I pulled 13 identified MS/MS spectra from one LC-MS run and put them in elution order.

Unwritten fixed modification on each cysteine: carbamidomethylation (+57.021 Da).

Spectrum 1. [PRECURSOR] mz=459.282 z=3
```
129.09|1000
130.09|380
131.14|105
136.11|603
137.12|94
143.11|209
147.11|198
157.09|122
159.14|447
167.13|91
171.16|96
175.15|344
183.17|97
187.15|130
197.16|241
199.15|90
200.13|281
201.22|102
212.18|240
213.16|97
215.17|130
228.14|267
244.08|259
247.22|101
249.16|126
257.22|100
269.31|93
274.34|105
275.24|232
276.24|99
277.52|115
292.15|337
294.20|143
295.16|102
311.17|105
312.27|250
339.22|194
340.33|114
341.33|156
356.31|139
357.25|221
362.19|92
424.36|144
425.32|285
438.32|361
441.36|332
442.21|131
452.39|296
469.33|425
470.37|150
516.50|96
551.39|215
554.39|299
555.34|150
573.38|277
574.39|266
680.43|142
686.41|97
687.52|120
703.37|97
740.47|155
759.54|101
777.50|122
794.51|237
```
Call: KINIINEIYKK 0.99
Molecular formula: C64H110N16O17
Theoretical neutral mass: 1374.8235 Da
Marked peaks:
mz,ion
129.09,y1-H2O
136.11,Imm-Y
469.33,b4
438.32,y3
292.15,b5(2+)
441.36,a4
794.51,y6
275.24,y2
551.39,y4
147.11,y1
339.22,b3-NH3
470.37,b4 isotope
680.43,y5
356.31,b3
257.22,y2-H2O

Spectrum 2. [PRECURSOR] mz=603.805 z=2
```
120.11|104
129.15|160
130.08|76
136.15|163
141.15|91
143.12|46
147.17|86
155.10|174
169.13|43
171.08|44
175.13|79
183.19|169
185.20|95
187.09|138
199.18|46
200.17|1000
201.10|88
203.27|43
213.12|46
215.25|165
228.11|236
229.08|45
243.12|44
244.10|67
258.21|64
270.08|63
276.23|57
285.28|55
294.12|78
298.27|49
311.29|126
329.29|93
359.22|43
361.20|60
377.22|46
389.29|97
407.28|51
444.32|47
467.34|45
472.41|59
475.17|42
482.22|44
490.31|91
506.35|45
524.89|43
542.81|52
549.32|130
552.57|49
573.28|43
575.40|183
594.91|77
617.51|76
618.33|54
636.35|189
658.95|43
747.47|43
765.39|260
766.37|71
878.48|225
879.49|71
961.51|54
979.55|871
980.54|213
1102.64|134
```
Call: NITLESCLEK 0.99
Molecular formula: C50H87N13O19S
Theoretical neutral mass: 1205.5962 Da
Marked peaks:
mz,ion
200.17,a2
979.55,y8
765.39,y6
228.11,b2
878.48,y7
980.54,y8 isotope
636.35,y5
129.15,y1-H2O
549.32,y4
311.29,b3-H2O
389.29,y3
329.29,b3
490.31,y8(2+)
147.17,y1
594.91,p-H2O(2+)
766.37,y6 isotope
879.49,y7 isotope
258.21,y2-H2O
276.23,y2
961.51,y8-H2O
747.47,y6-H2O

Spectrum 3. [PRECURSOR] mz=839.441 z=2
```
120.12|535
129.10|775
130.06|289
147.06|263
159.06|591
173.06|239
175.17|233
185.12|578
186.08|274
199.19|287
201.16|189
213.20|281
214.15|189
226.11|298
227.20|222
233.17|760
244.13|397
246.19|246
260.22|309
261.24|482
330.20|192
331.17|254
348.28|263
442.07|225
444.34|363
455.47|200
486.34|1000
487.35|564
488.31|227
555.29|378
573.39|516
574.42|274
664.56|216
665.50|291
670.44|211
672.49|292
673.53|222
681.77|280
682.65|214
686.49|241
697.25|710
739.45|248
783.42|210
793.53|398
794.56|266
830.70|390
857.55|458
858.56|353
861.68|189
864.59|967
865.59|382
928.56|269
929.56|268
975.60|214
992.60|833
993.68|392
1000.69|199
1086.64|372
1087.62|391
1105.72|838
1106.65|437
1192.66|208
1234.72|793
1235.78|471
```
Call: LSDKELQAQTELFR 0.99
Molecular formula: C73H120N20O25
Theoretical neutral mass: 1676.8733 Da
Marked peaks:
mz,ion
864.59,y7
1105.72,y9
992.60,y8
1234.72,y10
120.12,Imm-F
573.39,b5
1235.78,y10 isotope
1106.65,y9 isotope
793.53,y6
993.68,y8 isotope
830.70,p-H2O(2+)
865.59,y7 isotope
555.29,b5-H2O
444.34,b4
665.50,y5
794.56,y6 isotope
739.45,y12(2+)
686.49,b6
175.17,y1
975.60,y8-NH3
201.16,b2

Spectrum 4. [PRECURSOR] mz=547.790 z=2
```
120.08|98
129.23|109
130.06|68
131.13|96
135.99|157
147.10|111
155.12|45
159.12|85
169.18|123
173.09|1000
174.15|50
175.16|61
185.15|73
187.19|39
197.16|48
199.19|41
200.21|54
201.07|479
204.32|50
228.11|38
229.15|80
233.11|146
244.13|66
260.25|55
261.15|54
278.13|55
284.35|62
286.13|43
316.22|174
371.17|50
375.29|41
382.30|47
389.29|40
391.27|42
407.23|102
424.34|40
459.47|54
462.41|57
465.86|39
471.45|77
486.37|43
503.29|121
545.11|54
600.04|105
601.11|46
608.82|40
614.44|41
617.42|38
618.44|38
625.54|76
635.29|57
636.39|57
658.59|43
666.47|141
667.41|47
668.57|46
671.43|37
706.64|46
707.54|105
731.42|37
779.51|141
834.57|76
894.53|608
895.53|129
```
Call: SLDLYNELK 0.99
Molecular formula: C49H79N11O17
Theoretical neutral mass: 1093.5655 Da
Marked peaks:
mz,ion
173.09,a2
894.53,y7
201.07,b2
316.22,b3
135.99,Imm-Y
666.47,y5
779.51,y6
895.53,y7 isotope
503.29,y4
147.10,y1
129.23,y1-H2O
260.25,y2
667.41,y5 isotope
486.37,y4-NH3
389.29,y3

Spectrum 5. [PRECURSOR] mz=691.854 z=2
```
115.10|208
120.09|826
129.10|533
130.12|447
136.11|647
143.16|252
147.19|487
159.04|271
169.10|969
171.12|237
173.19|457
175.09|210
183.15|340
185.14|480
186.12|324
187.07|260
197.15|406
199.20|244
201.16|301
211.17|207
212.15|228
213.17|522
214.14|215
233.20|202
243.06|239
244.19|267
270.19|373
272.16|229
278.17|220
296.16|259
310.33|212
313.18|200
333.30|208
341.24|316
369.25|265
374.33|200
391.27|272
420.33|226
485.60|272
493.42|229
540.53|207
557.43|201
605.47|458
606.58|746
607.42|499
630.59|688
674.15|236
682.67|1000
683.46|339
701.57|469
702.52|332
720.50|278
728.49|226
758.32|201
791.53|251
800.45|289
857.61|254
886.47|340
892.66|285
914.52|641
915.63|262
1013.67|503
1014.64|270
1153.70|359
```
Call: QTFNTAISEIMK 0.98
Molecular formula: C60H99N15O20S
Theoretical neutral mass: 1381.6912 Da
Marked peaks:
mz,ion
682.67,p-H2O(2+)
120.09,Imm-F
129.10,y1-H2O
213.17,b2-NH3
147.19,y1
1153.70,y10
892.66,y8
720.50,y6
391.27,y3
791.53,y7
212.15,b2-H2O
278.17,y2
758.32,b7-H2O
374.33,y3-NH3

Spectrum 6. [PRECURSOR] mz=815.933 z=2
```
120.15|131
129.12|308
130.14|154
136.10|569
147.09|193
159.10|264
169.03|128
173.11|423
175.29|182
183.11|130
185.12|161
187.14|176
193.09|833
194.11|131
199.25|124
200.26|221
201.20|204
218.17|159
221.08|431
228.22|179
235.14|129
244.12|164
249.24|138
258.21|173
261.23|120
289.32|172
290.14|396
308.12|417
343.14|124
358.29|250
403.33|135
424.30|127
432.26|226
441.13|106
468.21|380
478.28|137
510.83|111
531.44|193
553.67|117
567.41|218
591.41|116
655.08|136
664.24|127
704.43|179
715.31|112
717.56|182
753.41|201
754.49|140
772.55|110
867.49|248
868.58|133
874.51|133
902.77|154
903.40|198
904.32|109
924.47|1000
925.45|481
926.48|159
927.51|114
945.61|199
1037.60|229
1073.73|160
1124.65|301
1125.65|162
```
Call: NLNSEQAGLLIMTAR 0.90
Molecular formula: C68H119N21O23S
Theoretical neutral mass: 1629.8508 Da
Marked peaks:
mz,ion
200.26,a2
945.61,y9
175.29,y1
704.43,y6
228.22,b2
1073.73,y10
478.28,y4
874.51,y8
591.41,y5

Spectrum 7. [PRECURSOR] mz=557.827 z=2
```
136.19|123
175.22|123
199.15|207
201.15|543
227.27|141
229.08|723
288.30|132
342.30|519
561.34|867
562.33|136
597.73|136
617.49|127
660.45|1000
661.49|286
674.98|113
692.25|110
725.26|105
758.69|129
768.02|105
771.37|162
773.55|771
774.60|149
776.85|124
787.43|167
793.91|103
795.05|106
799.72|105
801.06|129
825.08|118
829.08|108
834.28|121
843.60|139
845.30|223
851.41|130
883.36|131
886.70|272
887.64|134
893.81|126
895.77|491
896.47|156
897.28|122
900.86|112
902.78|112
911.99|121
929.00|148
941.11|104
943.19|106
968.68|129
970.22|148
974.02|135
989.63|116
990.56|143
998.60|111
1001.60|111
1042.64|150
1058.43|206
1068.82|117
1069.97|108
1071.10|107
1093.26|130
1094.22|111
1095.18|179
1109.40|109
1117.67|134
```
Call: DLLLVGSELR 0.99
Molecular formula: C49H87N13O16
Theoretical neutral mass: 1113.6394 Da
Marked peaks:
mz,ion
660.45,y6
561.34,y5
773.55,y7
229.08,b2
201.15,a2
342.30,b3
661.49,y6 isotope
886.70,y8
774.60,y7 isotope
562.33,y5 isotope
887.64,y8 isotope
288.30,y2
175.22,y1

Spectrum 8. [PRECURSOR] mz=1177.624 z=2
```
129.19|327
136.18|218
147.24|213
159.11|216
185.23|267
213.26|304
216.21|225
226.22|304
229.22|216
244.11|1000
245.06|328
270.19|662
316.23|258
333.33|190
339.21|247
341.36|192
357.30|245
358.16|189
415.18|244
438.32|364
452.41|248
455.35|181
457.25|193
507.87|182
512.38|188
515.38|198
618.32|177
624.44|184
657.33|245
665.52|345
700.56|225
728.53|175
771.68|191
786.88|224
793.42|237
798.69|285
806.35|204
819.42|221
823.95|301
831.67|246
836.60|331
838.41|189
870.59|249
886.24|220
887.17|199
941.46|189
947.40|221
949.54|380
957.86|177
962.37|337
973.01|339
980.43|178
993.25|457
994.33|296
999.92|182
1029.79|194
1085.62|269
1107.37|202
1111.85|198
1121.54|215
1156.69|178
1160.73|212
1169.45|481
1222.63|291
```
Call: IVGVSIDSVYVHQAWQNTLPK 0.99
Molecular formula: C108H168N28O31
Theoretical neutral mass: 2353.2430 Da
Marked peaks:
mz,ion
244.11,y2
270.19,b3
1169.45,p-NH3(2+)
438.32,b5-H2O
129.19,y1-H2O
226.22,y2-H2O
213.26,b2
1222.63,y10
1085.62,y9
185.23,a2
870.59,b9
339.21,y3-H2O
357.30,y3
700.56,y6
136.18,Imm-Y
159.11,Imm-W
147.24,y1
341.36,a4

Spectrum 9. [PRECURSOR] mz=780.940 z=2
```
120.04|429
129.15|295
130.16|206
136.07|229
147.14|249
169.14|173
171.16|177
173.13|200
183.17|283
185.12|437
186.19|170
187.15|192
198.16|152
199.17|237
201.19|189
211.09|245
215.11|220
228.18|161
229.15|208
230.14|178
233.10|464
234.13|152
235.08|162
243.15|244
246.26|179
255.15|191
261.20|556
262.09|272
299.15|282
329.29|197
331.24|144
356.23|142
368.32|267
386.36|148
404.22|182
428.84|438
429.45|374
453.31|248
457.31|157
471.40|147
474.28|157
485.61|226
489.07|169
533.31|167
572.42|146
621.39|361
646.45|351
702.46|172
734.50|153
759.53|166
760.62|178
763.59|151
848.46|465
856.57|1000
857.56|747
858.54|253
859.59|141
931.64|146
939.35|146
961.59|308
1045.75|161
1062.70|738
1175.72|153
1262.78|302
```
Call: IGQSITINIFNNVK 0.99
Molecular formula: C70H117N19O21
Theoretical neutral mass: 1559.8671 Da
Marked peaks:
mz,ion
1062.70,y9
848.46,y7
120.04,Imm-F
621.39,y5
961.59,y8
1262.78,y11
129.15,y1-H2O
299.15,b3
368.32,b4-H2O
147.14,y1
229.15,y2-NH3
246.26,y2
171.16,b2
228.18,y2-H2O
457.31,y4-NH3
474.28,y4
1175.72,y10
734.50,y6
386.36,b4
471.40,a5
572.42,a6

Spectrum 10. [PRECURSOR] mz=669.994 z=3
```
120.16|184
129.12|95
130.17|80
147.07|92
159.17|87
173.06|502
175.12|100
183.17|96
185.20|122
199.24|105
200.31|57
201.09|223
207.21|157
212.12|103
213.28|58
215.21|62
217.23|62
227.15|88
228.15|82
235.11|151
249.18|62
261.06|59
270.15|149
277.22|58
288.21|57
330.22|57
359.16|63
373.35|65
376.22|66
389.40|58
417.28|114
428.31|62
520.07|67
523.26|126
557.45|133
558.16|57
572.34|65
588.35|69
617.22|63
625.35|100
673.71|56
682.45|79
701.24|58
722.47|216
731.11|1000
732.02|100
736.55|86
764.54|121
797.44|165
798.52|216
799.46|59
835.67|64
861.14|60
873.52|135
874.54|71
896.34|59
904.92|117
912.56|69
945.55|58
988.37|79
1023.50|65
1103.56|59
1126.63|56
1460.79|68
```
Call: SLSFIPNFNDHNVFSNR 0.99
Molecular formula: C90H130N26O27
Theoretical neutral mass: 2006.9599 Da
Marked peaks:
mz,ion
731.11,y12(2+)
173.06,a2
201.09,b2
120.16,Imm-F
270.15,b3-H2O
873.52,y7
523.26,y4
904.92,y15(2+)
417.28,b4-H2O or y10(3+)
175.12,y1
625.35,y10(2+)
183.17,b2-H2O
736.55,y6
682.45,y11(2+)
988.37,y8
874.54,y7 isotope
1460.79,y12
376.22,y3
359.16,y3-NH3
330.22,y8(3+)
288.21,b3

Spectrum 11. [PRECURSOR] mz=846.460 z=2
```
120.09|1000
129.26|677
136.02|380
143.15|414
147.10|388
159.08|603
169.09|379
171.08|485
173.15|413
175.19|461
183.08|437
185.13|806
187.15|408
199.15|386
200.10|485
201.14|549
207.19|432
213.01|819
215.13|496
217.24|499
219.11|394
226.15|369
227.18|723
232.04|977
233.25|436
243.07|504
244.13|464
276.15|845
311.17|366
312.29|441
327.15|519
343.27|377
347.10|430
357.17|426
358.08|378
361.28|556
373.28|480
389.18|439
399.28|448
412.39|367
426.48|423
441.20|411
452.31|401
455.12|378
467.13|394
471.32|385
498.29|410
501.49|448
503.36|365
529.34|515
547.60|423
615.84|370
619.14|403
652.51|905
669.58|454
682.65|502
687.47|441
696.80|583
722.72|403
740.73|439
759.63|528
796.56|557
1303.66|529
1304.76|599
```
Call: FAGLPTSGQIILFDGR 0.90
Molecular formula: C78H122N20O22
Theoretical neutral mass: 1690.9043 Da
Marked peaks:
mz,ion
232.04,y2
652.51,y12(2+)
276.15,b3
201.14,b2-H2O
1303.66,y12
175.19,y1
389.18,b4
347.10,y3
219.11,b2

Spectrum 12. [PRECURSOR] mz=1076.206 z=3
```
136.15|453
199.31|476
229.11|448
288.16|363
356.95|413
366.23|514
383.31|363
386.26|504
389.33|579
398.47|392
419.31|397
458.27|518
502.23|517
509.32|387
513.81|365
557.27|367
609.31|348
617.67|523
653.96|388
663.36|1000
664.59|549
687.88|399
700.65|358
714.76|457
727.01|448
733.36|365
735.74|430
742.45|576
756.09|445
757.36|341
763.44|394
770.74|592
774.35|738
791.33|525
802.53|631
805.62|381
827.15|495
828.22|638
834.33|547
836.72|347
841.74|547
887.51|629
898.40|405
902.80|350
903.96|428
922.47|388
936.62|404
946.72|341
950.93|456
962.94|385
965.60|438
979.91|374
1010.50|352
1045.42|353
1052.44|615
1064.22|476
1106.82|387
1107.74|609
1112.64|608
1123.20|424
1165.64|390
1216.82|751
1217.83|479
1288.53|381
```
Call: HNNPTVSSSQISAEEASASLSELLNSALIEK 0.90
Molecular formula: C135H224N38O53
Theoretical neutral mass: 3225.6001 Da
Marked peaks:
mz,ion
663.36,b6
1216.82,y11
774.35,y7
887.51,y8
1052.44,b10
389.33,y3
791.33,b15(2+)
502.23,y4
366.23,b3
827.15,b16(2+)
1217.83,y11 isotope
727.01,b14(2+)
419.31,b8(2+)
1165.64,b11

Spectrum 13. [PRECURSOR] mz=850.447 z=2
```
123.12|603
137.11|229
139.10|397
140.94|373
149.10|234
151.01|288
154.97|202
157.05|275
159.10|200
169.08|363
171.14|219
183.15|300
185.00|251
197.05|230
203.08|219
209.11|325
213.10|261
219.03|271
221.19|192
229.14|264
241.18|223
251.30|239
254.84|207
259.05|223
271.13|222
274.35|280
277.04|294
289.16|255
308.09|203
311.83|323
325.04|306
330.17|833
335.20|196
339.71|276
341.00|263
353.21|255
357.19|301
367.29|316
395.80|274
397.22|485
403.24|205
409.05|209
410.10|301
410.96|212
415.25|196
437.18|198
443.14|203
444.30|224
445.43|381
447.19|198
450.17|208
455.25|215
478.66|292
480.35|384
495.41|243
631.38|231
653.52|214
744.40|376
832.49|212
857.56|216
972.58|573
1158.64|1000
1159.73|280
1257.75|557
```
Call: EEAIVWDILDEVIR 0.99
Molecular formula: C77H122N18O25
Theoretical neutral mass: 1698.8829 Da
Marked peaks:
mz,ion
1158.64,y9
330.17,b3
972.58,y8
1257.75,y10
744.40,y6
1159.73,y9 isotope
157.05,y1-H2O
631.38,y5
259.05,b2
241.18,b2-H2O
271.13,y2-NH3
857.56,y7
443.14,b4
159.10,Imm-W
415.25,a4

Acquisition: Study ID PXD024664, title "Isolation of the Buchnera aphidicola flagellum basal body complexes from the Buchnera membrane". The material is from Buchnera aphidicola str. APS (Acyrthosiphon pisum). Tests a procedure to isolate flagellum basal body complexes from the membrane of the aphid endosymbiont Buchnera aphidicola. Samples were taken at five successive purification steps (lysate, pH 10, first spin, third spin, final pellet) and analysed by proteomics to follow the enrichment of flagellum-related proteins. Proteins were proteolysed with trypsin. Mass spectrometer used: Orbitrap Fusion. Fragment tolerance: 0.5 m/z.